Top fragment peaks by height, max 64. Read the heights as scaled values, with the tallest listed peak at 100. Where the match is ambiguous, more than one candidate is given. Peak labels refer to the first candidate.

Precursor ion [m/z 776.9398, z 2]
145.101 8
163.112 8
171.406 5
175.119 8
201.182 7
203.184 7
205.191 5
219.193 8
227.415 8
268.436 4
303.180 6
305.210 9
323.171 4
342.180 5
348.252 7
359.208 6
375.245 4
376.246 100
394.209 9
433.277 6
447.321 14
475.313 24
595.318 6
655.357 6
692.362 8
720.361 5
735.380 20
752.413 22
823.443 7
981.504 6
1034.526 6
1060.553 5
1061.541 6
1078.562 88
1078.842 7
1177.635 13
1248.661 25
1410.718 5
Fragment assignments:
376.246	b(1)
1078.562	y(12)
475.313	b(2)
752.413	y(8)
735.380	y(8)-NH3
447.321	a(2)
1177.635	y(13)
394.209	int. PPAGA
175.119	y(1)
823.443	y(9)
348.252	a(1)
981.504	y(11)
1061.541	y(12)-NH3
359.208	y(3)
655.357	y(7)
342.180	y(3)-NH3
1060.553	y(12)-H2O
323.171	int. PPAG
Candidates, best first:
- (itraq8)-AVPGTAPPAGAPSR	99%
Theoretical neutral mass: 1551.8676 Da
Mass error: -1.6 ppm
Cleavage: one end was not made by the enzyme

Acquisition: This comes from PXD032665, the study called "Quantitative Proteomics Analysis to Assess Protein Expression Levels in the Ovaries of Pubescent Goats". Organism of origin: Capra hircus. Sample details: strain: Anhui white goat; material: ovary; itraq mix: prepubertal and pubertal ovaries. Digestion: trypsin. Instrument | Q Exactive HF.